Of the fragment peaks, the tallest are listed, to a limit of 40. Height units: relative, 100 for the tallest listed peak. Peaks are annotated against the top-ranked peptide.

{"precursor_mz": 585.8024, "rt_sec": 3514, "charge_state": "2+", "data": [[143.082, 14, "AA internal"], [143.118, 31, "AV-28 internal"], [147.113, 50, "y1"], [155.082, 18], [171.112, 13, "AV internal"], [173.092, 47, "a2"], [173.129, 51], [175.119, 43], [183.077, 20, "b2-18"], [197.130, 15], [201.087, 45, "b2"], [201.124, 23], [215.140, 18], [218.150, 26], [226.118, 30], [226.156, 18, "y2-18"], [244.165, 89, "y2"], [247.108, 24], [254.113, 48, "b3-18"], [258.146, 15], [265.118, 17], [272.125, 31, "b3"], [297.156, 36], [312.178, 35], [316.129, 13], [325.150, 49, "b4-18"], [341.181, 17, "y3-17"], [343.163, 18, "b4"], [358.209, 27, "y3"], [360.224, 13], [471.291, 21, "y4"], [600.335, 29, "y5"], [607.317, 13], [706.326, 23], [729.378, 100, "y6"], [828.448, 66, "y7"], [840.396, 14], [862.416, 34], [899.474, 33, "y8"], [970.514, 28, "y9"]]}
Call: EAAAVEELNPK
Conf.: near certain
PTMs: none; Formula: C50H83N13O19; Monoisotopic mass: 1169.5928 Da; Error: -2.2 ppm; Intensity explained: 63%; Cleavages seen: 9 of 10; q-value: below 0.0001; Protein match: Nucleosome assembly protein 1-like 4 (Nap1l4, Q5U2Z3); Organism: Rattus norvegicus; Order not fixed by the main ion series: E1-A2

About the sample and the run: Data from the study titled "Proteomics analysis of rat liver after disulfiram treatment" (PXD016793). The sample originates from Rattus norvegicus. Experimental condition: strain: Sprague-Dawley; material: liver; treatment: disulfiram; dose: 100 mg/kg body weight; medium: standard diet; time: 12 weeks. Enzyme: trypsin. Measured on Q Exactive (HCD).